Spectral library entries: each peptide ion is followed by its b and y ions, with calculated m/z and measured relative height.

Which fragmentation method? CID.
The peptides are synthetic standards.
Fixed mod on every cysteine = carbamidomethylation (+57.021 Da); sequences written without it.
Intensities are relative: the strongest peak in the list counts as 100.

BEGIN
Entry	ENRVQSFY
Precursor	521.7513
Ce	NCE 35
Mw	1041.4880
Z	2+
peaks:
- (182.081 85) = y1
- (244.093 4) = b2
- (329.150 57) = y2
- (357.680 2) = b6^2
- (400.194 18) = b3
- (416.182 60) = y3
- (431.214 76) = b7^2
- (457.230 14) = y7^2
- (499.262 47) = b4
- (544.240 22) = y4
- (627.321 100) = b5
- (643.309 8) = y5
- (714.353 41) = b6
- (799.410 6) = y6
- (861.421 100) = b7
END

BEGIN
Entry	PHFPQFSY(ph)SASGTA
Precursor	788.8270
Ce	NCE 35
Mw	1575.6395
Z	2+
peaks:
- (235.119 5) = b2
- (335.156 5) = y4
- (382.187 5) = b3
- (406.193 1) = y5
- (479.240 1) = b4
- (493.225 7) = y6
- (542.718 5) = b8^2
- (586.234 6) = b9^2
- (607.299 17) = b5
- (621.753 4) = b10^2
- (665.269 11) = b11^2
- (693.779 18) = b12^2
- (736.255 54) = y7
- (740.301 21) = y13^2
- (744.303 100) = b13^2
- (754.367 21) = b6
- (823.287 7) = y8
- (841.399 8) = b7
- (970.355 7) = y9
- (1084.429 22) = b8
- (1171.461 8) = b9
- (1195.467 6) = y11
- (1242.498 35) = b10
- (1329.530 20) = b11
- (1342.535 3) = y12
- (1386.551 11) = b12
END

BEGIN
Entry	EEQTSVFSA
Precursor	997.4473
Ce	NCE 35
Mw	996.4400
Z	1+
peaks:
- (324.155 3) = y3
- (387.151 7) = b3
- (488.199 7) = b4
- (510.256 7) = y5
- (575.231 13) = b5
- (611.304 12) = y6
- (674.299 88) = b6
- (739.362 15) = y7
- (821.368 100) = b7
- (908.400 80) = b8
END

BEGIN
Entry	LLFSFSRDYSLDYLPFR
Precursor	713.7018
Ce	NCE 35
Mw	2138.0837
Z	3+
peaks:
- (227.175 6) = b2
- (322.187 7) = y2
- (374.244 3) = b3
- (405.711 1) = y6^2
- (419.240 57) = y3
- (461.276 3) = b4
- (462.253 6) = y7^2
- (483.756 34) = b8^2
- (505.769 3) = y8^2
- (532.324 35) = y4
- (565.287 7) = b9^2
- (587.301 4) = y9^2
- (608.344 21) = b5
- (644.814 4) = y10^2
- (665.346 18) = b11^2
- (695.388 97) = y5
- (722.859 21) = b12^2
- (766.381 46) = y12^2
- (804.391 43) = b13^2
- (810.414 44) = y6
- (839.915 9) = y13^2
- (851.477 3) = b7
- (860.933 44) = b14^2
- (883.431 24) = y14^2
- (909.459 4) = b15^2
- (923.499 12) = y7
- (956.965 100) = y15^2
- (966.504 6) = b8
- (982.993 3) = b16^2
- (1010.531 7) = y8
- (1013.507 4) = y16^2
- (1129.568 7) = b9
- (1216.600 7) = b10
- (1444.722 3) = y11
END

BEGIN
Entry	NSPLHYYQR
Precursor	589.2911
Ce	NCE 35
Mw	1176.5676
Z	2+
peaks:
- (202.082 1) = b2
- (299.135 2) = b3
- (303.178 2) = y2
- (383.685 14) = y5^2
- (412.219 1) = b4
- (440.227 1) = y6^2
- (466.241 8) = y3
- (488.754 100) = y7^2
- (502.235 1) = b8^2
- (532.270 21) = y8^2
- (549.278 8) = b5
- (629.304 19) = y4
- (712.341 4) = b6
- (766.363 22) = y5
- (875.405 2) = b7
- (879.447 4) = y6
- (976.500 16) = y7
- (1003.463 3) = b8
END

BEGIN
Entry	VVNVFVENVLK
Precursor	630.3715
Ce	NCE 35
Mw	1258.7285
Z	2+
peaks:
- (199.144 5) = b2
- (260.197 4) = y2
- (313.187 22) = b3
- (359.265 2) = y3
- (412.255 23) = b4
- (473.308 13) = y4
- (474.282 3) = y8^2
- (531.303 13) = y9^2
- (559.324 15) = b5
- (580.837 3) = y10^2
- (602.351 28) = y5
- (658.392 8) = b6
- (701.419 32) = y6
- (787.435 7) = b7
- (848.488 100) = y7
- (901.478 2) = b8
- (947.556 13) = y8
- (1000.546 7) = b9
- (1061.599 38) = y9
- (1113.630 9) = b10
END

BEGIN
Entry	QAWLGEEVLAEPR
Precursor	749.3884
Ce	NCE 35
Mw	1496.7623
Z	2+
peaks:
- (272.172 57) = y2
- (386.182 22) = b3
- (401.214 49) = y3
- (471.748 5) = y8^2
- (472.251 54) = y4
- (499.266 16) = b4
- (556.288 8) = b5
- (585.336 46) = y5
- (649.841 24) = y11^2
- (684.404 19) = y6
- (685.330 14) = b6
- (813.446 27) = y7
- (814.373 14) = b7
- (913.441 19) = b8
- (942.489 16) = y8
- (999.511 100) = y9
- (1026.526 30) = b9
- (1097.563 49) = b10
- (1112.595 38) = y10
- (1226.605 32) = b11
- (1298.674 22) = y11
END

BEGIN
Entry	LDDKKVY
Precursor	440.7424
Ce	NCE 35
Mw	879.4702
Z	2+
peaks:
- (182.081 29) = y1
- (229.118 18) = b2
- (269.173 6) = y4^2
- (281.150 8) = y2
- (326.687 100) = y5^2
- (344.145 8) = b3
- (350.205 13) = b6^2
- (384.200 36) = y6^2
- (409.245 10) = y3
- (472.240 5) = b4
- (537.340 15) = y4
- (600.335 13) = b5
- (652.366 36) = y5
- (699.404 36) = b6
- (767.393 16) = y6
END

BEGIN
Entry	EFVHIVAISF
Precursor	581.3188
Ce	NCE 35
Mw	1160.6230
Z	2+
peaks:
- (166.086 5) = y1
- (253.118 66) = y2
- (313.668 5) = b5^2
- (366.202 4) = y3
- (398.721 6) = b7^2
- (437.239 7) = y4
- (455.263 15) = b8^2
- (498.779 34) = b9^2
- (513.246 1) = b4
- (516.797 2) = y9^2
- (536.308 3) = y5
- (626.330 2) = b5
- (725.398 8) = b6
- (796.435 8) = b7
- (909.519 100) = b8
- (996.551 14) = b9
END

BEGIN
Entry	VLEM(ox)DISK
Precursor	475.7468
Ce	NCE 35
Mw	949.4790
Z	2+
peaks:
- (147.113 2) = y1
- (213.160 24) = b2
- (234.145 6) = y2
- (342.202 5) = b3
- (347.229 4) = y3
- (369.671 5) = y6^2
- (426.213 19) = y7^2
- (462.256 5) = y4
- (489.238 2) = b4
- (604.265 4) = b5
- (609.291 13) = y5
- (717.349 4) = b6
- (738.334 100) = y6
- (804.381 3) = b7
- (851.418 11) = y7
END

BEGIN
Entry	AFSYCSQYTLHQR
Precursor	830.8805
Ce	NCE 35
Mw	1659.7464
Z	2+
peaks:
- (303.178 18) = y2
- (306.145 5) = b3
- (440.236 55) = y3
- (469.208 3) = b4
- (516.765 2) = y8^2
- (553.320 38) = y4
- (596.780 21) = y9^2
- (629.239 4) = b5
- (654.368 56) = y5
- (678.312 23) = y10^2
- (716.271 3) = b6
- (721.828 100) = y11^2
- (743.825 1) = b12^2
- (795.362 16) = y12^2
- (817.432 48) = y6
- (844.329 3) = b7
- (945.490 22) = y7
- (1007.393 8) = b8
- (1032.522 61) = y8
- (1108.440 5) = b9
- (1192.553 42) = y9
- (1221.525 6) = b10
- (1355.616 6) = y10
- (1358.583 25) = b11
- (1442.648 9) = y11
- (1486.642 12) = b12
END

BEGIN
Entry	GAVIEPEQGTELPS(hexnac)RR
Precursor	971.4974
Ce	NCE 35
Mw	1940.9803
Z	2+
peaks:
- (623.823 10) = y9^2
- (696.356 1) = b7
- (718.384 5) = y4
- (736.871 91) = y11^2
- (801.392 2) = y12^2
- (824.415 1) = b8
- (831.468 10) = y5
- (857.934 5) = y13^2
- (881.436 1) = b9
- (907.468 100) = y14^2
- (942.987 2) = y15^2
- (1111.527 5) = b11
- (1118.580 2) = y8
- (1224.611 3) = b12
- (1246.639 2) = y9
- (1472.734 3) = y11
- (1767.876 3) = b15
END

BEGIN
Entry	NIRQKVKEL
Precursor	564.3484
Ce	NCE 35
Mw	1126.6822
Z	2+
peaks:
- (228.134 4) = b2
- (261.145 4) = y2
- (370.232 7) = b6^2
- (372.734 1) = y6^2
- (384.235 5) = b3
- (389.239 21) = y3
- (434.280 73) = b7^2
- (450.785 6) = y7^2
- (488.308 7) = y4
- (498.801 100) = b8^2
- (512.294 9) = b4
- (616.403 2) = y5
- (640.389 20) = b5
- (739.457 42) = b6
- (744.461 2) = y6
- (867.552 18) = b7
- (900.562 5) = y7
- (996.595 4) = b8
END

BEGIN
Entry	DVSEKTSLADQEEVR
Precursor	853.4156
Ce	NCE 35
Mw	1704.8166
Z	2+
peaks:
- (274.187 8) = y2
- (302.135 2) = b3
- (403.230 7) = y3
- (430.722 2) = b8^2
- (431.177 6) = b4
- (532.273 7) = y4
- (559.272 6) = b5
- (638.331 17) = y11^2
- (660.320 82) = b6
- (702.852 10) = y12^2
- (746.368 46) = y13^2
- (747.352 10) = b7
- (775.358 36) = y6
- (795.902 58) = y14^2
- (846.395 35) = y7
- (860.436 4) = b8
- (931.473 8) = b9
- (959.479 29) = y8
- (1046.500 96) = b10
- (1147.559 100) = y10
- (1174.559 2) = b11
- (1275.654 13) = y11
- (1303.601 3) = b12
- (1404.697 2) = y12
- (1432.644 6) = b13
- (1491.729 2) = y13
- (1531.712 4) = b14
END